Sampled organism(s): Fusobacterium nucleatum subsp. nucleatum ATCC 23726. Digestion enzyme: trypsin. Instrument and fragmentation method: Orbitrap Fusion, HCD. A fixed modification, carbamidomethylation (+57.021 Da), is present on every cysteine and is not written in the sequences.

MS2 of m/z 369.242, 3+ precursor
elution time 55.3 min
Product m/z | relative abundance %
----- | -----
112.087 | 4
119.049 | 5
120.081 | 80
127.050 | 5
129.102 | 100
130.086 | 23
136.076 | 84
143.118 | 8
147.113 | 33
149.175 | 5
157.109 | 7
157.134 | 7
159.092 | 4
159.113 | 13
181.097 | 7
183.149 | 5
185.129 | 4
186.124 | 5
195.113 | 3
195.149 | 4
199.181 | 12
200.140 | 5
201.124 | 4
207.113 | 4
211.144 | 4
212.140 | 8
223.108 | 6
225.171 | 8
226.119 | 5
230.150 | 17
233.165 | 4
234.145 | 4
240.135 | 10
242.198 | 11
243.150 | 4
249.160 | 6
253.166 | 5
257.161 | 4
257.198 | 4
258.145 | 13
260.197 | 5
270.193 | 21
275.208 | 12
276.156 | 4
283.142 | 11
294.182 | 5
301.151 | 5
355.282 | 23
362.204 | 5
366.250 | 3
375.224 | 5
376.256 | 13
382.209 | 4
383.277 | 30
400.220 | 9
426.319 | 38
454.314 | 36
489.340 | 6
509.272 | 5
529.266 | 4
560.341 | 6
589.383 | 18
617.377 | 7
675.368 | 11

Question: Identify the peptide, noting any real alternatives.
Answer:
#1 RLLAYLTKK (confident, 99%)

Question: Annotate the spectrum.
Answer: R-NH3 immonium (112.09), y1-H2O (129.10), y1-NH3 (130.09), Y immonium (136.08), y1 (147.11), a2 (242.20), b2-NH3 (253.17), y2-H2O (257.20), b2 (270.19), y2 (275.21), a3 (355.28), b3-NH3 (366.25), y3 (376.26), b3 (383.28), a4 (426.32), b4 (454.31), y4 (489.34), a5 (589.38), b5 (617.38)

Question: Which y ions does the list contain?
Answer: y1, y2, y3 and y4.

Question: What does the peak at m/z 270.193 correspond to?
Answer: What appears at m/z 270.193 is b2, namely the first 2 residues (RL), charge 1+.

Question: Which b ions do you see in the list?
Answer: b2, b3, b4 and b5.